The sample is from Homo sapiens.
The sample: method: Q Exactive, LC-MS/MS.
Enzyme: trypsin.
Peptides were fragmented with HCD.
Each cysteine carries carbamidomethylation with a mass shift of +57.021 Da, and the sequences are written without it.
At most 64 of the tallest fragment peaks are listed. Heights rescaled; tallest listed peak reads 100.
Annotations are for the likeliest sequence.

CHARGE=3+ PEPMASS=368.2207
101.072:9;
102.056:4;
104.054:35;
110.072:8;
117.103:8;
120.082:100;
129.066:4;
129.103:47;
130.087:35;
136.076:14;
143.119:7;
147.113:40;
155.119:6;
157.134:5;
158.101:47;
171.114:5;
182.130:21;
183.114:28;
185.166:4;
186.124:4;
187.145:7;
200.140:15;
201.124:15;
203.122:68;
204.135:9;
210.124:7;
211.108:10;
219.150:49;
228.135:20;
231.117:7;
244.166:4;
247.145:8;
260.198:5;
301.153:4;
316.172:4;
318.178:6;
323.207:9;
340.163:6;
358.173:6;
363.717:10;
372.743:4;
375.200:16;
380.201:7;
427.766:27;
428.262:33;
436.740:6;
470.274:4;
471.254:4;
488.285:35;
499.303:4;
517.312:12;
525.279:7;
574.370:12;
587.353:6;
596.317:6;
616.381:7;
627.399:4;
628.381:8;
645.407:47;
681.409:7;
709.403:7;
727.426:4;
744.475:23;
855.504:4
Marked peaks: 147.113 is y1 | 260.198 is y2 | 574.370 is y5 | 645.407 is y6 | 323.207 is y6^2 | 744.475 is y7 | 372.743 is y7^2 | 231.117 is b2 | 129.103 is y1-H2O | 130.087 is y1-NH3 | 627.399 is y6-H2O | 628.381 is y6-NH3 | 855.504 is y8-NH3 | 427.766 is y8-H2O^2 | 428.262 is y8-NH3^2 | 203.122 is a2 | 101.072 is immonium Q | 104.054 is immonium M
Proposed sequence: MVQVASRALK (confidence 99%)
Modifications: none
Monoisotopic mass: 1101.6328 Da
Precursor mass error: +6.7 ppm
Explained intensity: 42%
Source protein: Xanthine dehydrogenase/oxidase (XDH, P47989)
Species: Homo sapiens
Measured neutral mass: 1101.640 Da
Residues whose order the peaks leave open: M1-V2, S6-A8